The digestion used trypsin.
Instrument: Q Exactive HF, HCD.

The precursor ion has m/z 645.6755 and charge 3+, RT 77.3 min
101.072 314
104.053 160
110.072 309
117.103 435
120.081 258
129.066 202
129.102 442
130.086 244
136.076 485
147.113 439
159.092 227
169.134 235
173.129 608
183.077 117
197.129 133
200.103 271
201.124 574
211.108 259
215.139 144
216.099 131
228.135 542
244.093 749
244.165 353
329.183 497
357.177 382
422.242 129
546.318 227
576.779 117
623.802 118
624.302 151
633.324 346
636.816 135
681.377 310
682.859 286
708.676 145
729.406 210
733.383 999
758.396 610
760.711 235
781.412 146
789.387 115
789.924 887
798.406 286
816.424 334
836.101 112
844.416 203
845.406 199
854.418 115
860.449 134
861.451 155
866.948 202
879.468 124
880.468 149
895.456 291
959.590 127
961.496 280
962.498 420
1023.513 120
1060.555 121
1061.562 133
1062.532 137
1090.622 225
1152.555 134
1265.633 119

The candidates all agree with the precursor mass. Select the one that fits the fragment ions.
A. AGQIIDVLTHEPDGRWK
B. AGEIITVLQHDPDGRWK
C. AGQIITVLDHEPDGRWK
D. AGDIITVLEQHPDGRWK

AGDIITVLEQHPDGRWK, listed as D. How many b and y ions does each candidate match? 4 for A, 4 for B, 4 for C and 15 for D.

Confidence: 0.99
Interpreted peaks:
101.072 a2
110.072 immonium H
129.066 b2
129.102 y1-H2O
130.086 y1-NH3
147.113 y1
159.092 immonium W
173.129 int(TV-CO)
197.129 int(IT-H2O)
201.124 int(TV)
215.139 int(IT)
216.099 a3
244.093 b3
329.183 a4
357.177 b4
546.318 y4
576.779 y9++
633.324 y10++
682.859 y11++
733.383 y12++
758.396 y6
781.412 y13-NH3++
789.924 y13++
895.456 y7
1023.513 y8
1152.555 y9
1265.633 y10
Probably mixed in: VQQWDSQVTMGHLFQK, 3+, precursor 644.65. Ions: b2 228.135, y3 422.242, y6 729.406, y7 860.449, y8 961.496, y9 1060.555